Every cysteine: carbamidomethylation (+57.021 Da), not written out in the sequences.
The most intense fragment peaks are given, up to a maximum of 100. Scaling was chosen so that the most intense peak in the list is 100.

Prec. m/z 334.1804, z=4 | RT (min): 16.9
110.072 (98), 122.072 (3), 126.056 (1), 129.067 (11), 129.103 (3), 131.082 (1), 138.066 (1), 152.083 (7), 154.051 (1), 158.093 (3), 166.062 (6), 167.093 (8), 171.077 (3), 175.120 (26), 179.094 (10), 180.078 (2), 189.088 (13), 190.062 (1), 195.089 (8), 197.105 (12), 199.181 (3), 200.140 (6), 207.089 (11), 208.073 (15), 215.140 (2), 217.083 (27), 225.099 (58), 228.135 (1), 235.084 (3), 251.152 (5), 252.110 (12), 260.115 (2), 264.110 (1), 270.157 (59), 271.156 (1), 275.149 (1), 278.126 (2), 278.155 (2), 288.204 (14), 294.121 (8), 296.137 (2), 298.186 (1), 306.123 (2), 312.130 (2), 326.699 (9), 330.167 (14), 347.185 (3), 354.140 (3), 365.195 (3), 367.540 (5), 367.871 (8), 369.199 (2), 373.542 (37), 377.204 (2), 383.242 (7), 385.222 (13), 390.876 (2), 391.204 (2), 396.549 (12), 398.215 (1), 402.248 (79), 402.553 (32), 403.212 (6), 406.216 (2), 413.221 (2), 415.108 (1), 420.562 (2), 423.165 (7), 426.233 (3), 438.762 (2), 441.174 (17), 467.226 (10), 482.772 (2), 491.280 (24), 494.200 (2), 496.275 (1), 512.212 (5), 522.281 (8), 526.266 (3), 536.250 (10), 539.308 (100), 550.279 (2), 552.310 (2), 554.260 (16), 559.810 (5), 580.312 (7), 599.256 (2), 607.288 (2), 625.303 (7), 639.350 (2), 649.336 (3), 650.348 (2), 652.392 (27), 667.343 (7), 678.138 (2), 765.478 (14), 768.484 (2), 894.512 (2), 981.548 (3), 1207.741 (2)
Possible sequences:
  GASHSELIHNLR: 99%
Chemical formula: C56H92N20O18; Calculated mass: 1332.6898 Da; Share of listed intensity explained: 78%; Bonds covered: 11 of 11; Observed mass: 1332.692 Da; Order not fixed by the main ion series: none
Assigned peaks: 110.072 = H immonium | 129.067 = b2 | 158.093 = y1-NH3 | 175.120 = y1 | 189.088 = SE-CO internal | 197.105 = SH-CO internal | 200.140 = NL-CO internal | 207.089 = SH-H2O internal | 217.083 = SE internal | 225.099 = SH internal | 228.135 = NL internal | 251.152 = IH internal | 252.110 = HN internal | 270.157 = y4++ | 278.126 = ASH-H2O internal | 288.204 = y2 | 294.121 = SHS-H2O internal | 296.137 = ASH internal | 312.130 = SHS internal | 326.699 = y5++ | 330.167 = SEL internal | 354.140 = HSE internal | 365.195 = IHN internal | 373.542 = y9+++ | 383.242 = y6++ | 385.222 = y3-NH3 | 402.248 = y3 | 402.553 = y10+++ | 426.233 = y11+++ | 438.762 = y7-H2O++ | 441.174 = SHSE internal | 467.226 = HSEL internal | 482.772 = y8-NH3++ | 491.280 = y8++ | 522.281 = y4-NH3 | 539.308 = y4 | 559.810 = y9++ | 652.392 = y5 | 765.478 = y6 | 894.512 = y7 | 981.548 = y8

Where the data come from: Organism(s): Homo sapiens. Fragmented by HCD.